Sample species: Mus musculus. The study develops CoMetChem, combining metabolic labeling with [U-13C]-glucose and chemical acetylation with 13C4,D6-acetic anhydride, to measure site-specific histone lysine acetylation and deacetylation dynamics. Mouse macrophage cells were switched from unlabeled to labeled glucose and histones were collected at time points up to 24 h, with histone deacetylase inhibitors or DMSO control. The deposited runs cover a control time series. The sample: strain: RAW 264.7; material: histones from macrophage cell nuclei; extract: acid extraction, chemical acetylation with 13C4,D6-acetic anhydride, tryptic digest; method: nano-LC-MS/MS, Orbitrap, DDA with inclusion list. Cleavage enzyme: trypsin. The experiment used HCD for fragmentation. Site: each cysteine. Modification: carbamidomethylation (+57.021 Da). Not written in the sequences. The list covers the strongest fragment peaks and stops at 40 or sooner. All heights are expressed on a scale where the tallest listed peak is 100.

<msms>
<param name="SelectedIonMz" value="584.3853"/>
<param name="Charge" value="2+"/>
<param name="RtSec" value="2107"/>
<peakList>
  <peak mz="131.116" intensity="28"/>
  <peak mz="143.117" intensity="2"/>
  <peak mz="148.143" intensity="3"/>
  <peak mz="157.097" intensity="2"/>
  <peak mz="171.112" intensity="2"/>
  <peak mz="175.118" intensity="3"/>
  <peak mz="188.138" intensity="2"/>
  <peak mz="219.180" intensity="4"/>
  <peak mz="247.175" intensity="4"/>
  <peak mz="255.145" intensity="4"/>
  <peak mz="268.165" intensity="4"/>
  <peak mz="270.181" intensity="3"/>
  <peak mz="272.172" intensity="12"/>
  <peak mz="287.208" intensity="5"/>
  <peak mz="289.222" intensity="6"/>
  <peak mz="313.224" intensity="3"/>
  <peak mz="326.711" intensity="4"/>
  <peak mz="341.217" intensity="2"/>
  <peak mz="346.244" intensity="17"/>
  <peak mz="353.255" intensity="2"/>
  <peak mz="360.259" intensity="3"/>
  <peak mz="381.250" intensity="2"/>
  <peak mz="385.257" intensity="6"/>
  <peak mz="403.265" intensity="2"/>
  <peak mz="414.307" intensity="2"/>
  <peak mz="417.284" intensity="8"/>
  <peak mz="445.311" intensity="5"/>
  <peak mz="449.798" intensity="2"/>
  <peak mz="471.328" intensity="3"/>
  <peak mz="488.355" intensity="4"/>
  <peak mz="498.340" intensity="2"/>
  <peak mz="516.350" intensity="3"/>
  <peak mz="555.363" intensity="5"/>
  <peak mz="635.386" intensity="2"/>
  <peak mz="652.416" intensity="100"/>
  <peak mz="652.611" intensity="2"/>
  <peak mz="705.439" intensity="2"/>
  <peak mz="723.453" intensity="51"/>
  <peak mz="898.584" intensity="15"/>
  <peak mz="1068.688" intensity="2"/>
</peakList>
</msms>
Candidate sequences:
#1 KPAAAGVKKVAK [0.40]
#2 EILLSLLLPR picked at isotope +1 [0.15]
Observed mass: 1166.756 Da
Marked peaks for the leading candidate: 723.453 -> b8, 445.311 -> y4, 705.439 -> b8-18